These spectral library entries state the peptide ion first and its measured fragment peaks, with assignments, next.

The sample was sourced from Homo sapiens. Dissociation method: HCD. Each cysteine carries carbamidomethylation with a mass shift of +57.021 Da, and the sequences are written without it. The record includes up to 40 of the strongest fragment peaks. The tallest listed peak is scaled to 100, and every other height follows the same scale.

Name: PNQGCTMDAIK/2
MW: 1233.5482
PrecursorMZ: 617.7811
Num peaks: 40
101.072 11 imm(Q)
110.072 25
115.087 9
129.102 41 y1-H2O
130.087 47 y1-NH3
132.077 11
136.076 8
137.117 41
147.113 70 y1
155.127 7
167.082 25
175.119 22
184.108 17 a2
185.129 11 internal AI
195.076 7 b2-NH3
212.103 100 b2
226.082 8
243.109 11 internal NQ
252.109 7
260.198 10 y2
295.142 9
304.161 11
323.135 8 b3-NH3
331.234 26 y3
340.162 29 b3
380.157 7 b4-NH3
446.263 22 y4
547.259 7
552.234 9
577.305 18 y5
609.273 8 precursor-NH3++
678.349 29 y6
838.380 11 y7
895.396 83 y8
904.322 24 b8
975.366 8 b9
1006.436 33 y9-NH3
1023.454 31 y9
1137.508 41 y10
1138.494 26
Certainty: 0.99

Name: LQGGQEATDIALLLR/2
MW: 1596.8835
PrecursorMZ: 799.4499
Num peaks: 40
120.081 15
129.103 8
131.118 19
136.076 16
175.119 33 y1
199.181 25 internal LL-CO
225.123 16 b2-NH3
227.177 12 internal LL
242.150 36 b2
288.203 44 y2
299.172 8 b3
343.208 51
390.163 13
457.203 10
556.276 14
590.830 8
648.337 8
648.839 15
698.495 23 y6
704.883 16
705.378 21
740.862 18
741.363 27
749.345 30
754.416 14
789.937 8
790.434 18
813.517 16 y7
848.419 31
914.567 42 y8
915.588 11
925.501 16
985.608 46 y9
986.595 23
1114.650 36 y10
1242.713 13 y11
1299.730 17 y12
1309.563 13
1356.750 100 y13
1358.788 11
Certainty: 0.99

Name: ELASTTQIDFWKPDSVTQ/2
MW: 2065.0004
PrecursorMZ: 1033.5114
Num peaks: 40
130.050 18 y1-NH3
147.077 44 y1
159.092 30 imm(W)
185.092 15
197.128 15
215.139 81 a2
225.123 16 b2-H2O
230.114 30 y2-H2O
231.097 14 y2-NH3
243.134 53 b2
248.124 100 y2
296.161 29 b3-H2O
300.119 32 internal PDS
314.170 24 b3
315.181 22 internal WK
353.182 20
365.182 21
371.192 24
376.186 17 internal IDF
381.176 24
383.192 28 b4-H2O
399.187 40 internal PDSV
466.229 20
482.225 19
484.240 16 b5-H2O
500.235 27 internal PDSVT
527.283 25
549.265 17
567.276 26
568.242 15
585.287 14 b6-H2O
628.291 14 y6-H2O
628.331 14
646.303 95 y6
756.389 17 y7-H2O
774.398 84 y7
960.477 31 y8
1107.545 31 y9
1222.571 46 y10
1335.654 32 y11
Certainty: 0.99

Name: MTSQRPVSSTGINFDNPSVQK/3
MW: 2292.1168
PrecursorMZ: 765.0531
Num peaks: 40
101.072 10 imm(Q)
104.054 33 imm(M)
120.082 33 imm(F)
129.104 10 y1-H2O
136.076 19
147.114 21 y1
160.080 33
201.124 10
205.102 22 a2
228.136 19 internal IN
233.096 21 b2
234.125 10
247.114 20
258.147 26 y2-NH3
275.173 19 y2
431.740 10
488.279 25
557.773 26 b11-H2O++
558.333 83 y5
566.776 11 b11++
623.308 9 b12++
672.367 49 y6
787.400 58 y7
800.401 10 b7
844.532 26
887.443 19 b8
934.473 58 y8
935.458 24
936.473 10
976.549 9
991.485 25
1031.022 18 y19++
1031.506 31
1032.494 10
1048.511 100 y9
1132.548 74 b11
1217.634 19 a12
1218.610 25 y11
1219.633 10
1245.615 30 b12
Certainty: 0.99